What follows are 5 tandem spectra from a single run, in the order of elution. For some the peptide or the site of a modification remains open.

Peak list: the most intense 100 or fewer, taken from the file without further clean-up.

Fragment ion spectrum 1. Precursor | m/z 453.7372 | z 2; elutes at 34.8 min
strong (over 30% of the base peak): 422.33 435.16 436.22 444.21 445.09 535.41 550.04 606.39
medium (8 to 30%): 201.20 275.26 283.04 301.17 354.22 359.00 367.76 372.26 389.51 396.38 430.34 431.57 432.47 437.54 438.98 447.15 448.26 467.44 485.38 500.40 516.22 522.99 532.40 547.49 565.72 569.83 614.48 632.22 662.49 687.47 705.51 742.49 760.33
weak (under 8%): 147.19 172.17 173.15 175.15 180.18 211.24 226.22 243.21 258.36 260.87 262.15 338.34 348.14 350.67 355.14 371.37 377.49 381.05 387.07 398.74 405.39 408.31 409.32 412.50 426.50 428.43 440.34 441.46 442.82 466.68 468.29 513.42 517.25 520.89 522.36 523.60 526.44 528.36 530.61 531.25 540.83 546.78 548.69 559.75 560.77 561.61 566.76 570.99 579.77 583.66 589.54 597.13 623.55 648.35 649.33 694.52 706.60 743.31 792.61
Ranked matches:
1. N[Deamidated]GQALFQK	firm
Backbone bonds with an ion: 7 of 7
Interpreted peaks:
  147.19 y1
  275.26 y2
  422.33 y3
  535.41 y4
  606.39 y5
  367.76 y6 2+
  396.38 y7 2+
  301.17 b3
  372.26 b4
  485.38 b5
  632.22 b6
  760.33 b7
  354.22 b4-H2O
  742.49 b7-H2O

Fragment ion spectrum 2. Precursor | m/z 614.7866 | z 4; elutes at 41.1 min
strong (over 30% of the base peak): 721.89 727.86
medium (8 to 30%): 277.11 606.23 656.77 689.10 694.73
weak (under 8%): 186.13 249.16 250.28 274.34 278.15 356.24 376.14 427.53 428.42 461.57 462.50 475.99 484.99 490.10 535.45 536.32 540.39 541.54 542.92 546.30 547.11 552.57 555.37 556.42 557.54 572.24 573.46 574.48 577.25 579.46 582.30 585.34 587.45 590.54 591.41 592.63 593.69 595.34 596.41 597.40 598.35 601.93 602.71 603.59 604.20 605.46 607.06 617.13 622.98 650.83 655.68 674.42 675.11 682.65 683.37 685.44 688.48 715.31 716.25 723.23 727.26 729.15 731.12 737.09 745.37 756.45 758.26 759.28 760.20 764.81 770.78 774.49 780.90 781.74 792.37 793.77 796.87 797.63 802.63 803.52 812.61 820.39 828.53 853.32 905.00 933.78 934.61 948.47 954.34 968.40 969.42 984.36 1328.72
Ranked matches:
1. FEVNTPNHGIDYTN[Deamidated]GQQHEVR	fair
Interpreted peaks:
  427.53 y7 2+
  484.99 y8 2+
  674.42 y11 2+
  933.78 y16 2+
  656.77 y17 3+
  277.11 b2
  688.48 b6
  249.16 a2
  694.73 b12 2+ or y18 3+

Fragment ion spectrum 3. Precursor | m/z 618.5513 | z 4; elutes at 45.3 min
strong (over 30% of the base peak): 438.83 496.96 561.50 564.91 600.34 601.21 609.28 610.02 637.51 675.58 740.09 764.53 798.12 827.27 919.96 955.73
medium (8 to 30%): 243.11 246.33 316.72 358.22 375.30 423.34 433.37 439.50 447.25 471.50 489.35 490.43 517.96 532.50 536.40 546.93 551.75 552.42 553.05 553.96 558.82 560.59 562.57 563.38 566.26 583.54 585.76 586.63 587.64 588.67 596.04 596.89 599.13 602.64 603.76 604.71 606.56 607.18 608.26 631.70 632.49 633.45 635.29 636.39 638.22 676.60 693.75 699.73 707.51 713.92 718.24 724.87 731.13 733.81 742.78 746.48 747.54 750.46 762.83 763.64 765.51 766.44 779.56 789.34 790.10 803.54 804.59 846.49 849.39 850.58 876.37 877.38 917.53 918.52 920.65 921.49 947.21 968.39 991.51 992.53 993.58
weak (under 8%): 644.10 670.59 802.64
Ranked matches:
1. RPNPAQDNVETKDEPFAWEAR as its M+1 isotope	firm
Backbone bonds with an ion: 8 of 20
Interpreted peaks:
  246.33 y2
  375.30 y3
  632.49 y5
  438.83 y7 2+
  675.58 y11 2+
  536.40 b5
  992.53 b9
  496.96 b9 2+
  798.12 b14 2+
  919.96 b16 2+
  955.73 b17 2+
  637.51 b17 3+
  561.50 y4 or b10 2+
  564.91 y14 3+ or b15 3+
  740.09 y12 2+ or y19 3+
  779.56 y6 or b7
  846.49 y14 2+ or b15 2+
  633.45 y5 13C
  993.58 b9 13C

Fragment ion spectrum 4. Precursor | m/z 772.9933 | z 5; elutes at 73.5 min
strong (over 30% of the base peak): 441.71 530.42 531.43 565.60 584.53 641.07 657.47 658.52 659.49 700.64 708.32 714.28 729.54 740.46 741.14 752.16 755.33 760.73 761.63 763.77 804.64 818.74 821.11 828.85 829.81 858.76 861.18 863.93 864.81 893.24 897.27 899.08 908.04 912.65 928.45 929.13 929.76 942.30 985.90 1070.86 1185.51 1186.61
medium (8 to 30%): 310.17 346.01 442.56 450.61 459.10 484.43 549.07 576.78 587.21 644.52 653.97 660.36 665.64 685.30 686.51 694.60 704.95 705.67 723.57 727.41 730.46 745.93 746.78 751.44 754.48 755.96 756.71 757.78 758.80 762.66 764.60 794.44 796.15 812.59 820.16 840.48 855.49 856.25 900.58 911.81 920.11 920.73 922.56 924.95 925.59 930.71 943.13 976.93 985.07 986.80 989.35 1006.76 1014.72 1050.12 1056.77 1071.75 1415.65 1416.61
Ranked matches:
1. TLNRLEDDNTDLQKQVQQLQAQLAEAEQQHAQR as its M+1 isotope	good
Backbone bonds with an ion: 12 of 32
Interpreted peaks:
  484.43 y8 2+
  641.07 y11 2+
  704.95 y12 2+
  804.64 y14 2+
  924.95 y16 2+
  821.11 y21 3+
  858.76 y22 3+
  727.41 b6
  644.52 b11 2+
  828.85 b14 2+
  893.24 b15 2+
  942.30 b16 2+
  1006.76 b17 2+
  1070.86 b18 2+
  714.28 b18 3+
  861.18 y15 2+ or b22 3+

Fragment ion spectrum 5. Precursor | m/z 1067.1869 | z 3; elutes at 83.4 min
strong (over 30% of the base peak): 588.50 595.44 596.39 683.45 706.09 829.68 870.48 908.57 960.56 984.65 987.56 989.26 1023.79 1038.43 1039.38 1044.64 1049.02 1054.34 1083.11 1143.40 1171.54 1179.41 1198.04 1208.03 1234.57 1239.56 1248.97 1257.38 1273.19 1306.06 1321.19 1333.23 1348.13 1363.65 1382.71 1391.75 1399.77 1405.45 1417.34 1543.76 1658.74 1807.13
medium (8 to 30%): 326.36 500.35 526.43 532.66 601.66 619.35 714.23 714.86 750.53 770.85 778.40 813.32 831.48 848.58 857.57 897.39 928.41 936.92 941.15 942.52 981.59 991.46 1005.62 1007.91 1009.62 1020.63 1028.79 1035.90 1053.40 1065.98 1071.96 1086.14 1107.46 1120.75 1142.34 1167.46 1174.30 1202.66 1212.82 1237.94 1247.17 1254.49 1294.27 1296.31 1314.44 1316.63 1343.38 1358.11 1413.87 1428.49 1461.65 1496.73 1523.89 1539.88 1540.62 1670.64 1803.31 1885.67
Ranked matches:
1. FVGYENAGTVEFLLDPSGQYYFIEVNAR as its M+1 isotope	good
Backbone bonds with an ion: 7 of 27
Interpreted peaks:
  588.50 y5
  848.58 y7
  1543.76 y13
  1658.74 y14
  829.68 y14 2+
  1038.43 b10
  1167.46 b11
  1314.44 b12
  1540.62 b14
  770.85 b14 2+
  1306.06 b23 2+
  831.48 y7-NH3
  1039.38 b10 13C

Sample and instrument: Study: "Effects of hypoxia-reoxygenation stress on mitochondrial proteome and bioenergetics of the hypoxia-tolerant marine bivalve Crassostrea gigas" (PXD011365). Organism(s): Magallana gigas. Sample conditions: material: gill mitochondria. The protein sample was treated with trypsin for digestion. Ion dissociation was performed by CID. Expect fragment mass errors of up to 0.5 m/z.